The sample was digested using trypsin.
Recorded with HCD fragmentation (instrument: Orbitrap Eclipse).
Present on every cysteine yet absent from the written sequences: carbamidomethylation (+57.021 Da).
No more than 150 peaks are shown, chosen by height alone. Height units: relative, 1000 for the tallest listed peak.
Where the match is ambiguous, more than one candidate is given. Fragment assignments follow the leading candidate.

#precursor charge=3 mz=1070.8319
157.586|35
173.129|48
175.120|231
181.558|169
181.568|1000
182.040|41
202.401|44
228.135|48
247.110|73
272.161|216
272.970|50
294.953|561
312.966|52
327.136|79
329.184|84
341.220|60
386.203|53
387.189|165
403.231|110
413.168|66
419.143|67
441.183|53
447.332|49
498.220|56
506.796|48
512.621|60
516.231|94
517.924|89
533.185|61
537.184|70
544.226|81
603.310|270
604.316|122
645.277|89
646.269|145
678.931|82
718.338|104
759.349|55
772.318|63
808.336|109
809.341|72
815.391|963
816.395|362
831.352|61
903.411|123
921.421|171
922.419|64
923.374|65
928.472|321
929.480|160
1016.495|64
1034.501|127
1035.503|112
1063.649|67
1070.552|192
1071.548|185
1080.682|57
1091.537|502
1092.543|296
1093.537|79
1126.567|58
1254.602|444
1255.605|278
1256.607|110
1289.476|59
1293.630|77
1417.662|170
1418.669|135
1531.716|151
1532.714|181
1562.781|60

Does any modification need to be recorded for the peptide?
Yes. To be listed: acetylation on K2.

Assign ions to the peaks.
ion	m/z
y1	175.12
int NL	228.14
b2	272.16
int YY	327.14
int TNL	329.18
y3-17	386.20
b3	387.19
y3	403.23
int PDAE	413.17
int SDDT	419.14
b4-18	498.22
b4	516.23
int DEEY	537.18
int K[Acetyl]DEE	544.23
y5	603.31
y5 M+1	604.32
b5	645.28
y6	718.34
b6	808.34
b6 M+1	809.34
y7	815.39
y7 M+1	816.40
b7-18	903.41
b7	921.42
b7 M+1	922.42
y8	928.47
y8 M+1	929.48
b8-18	1016.50
b8	1034.50
b8 M+1	1035.50
y9	1091.54
y9 M+1	1092.54
y9 M+2	1093.54
y10	1254.60
y10 M+1	1255.61
y10 M+2	1256.61
y11	1417.66
y11 M+1	1418.67
y12	1531.72
y12 M+1	1532.71

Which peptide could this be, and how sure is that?
TK[Acetyl]DEEYLISDDTNLNYYYLPDAELDR (very strong, 98%)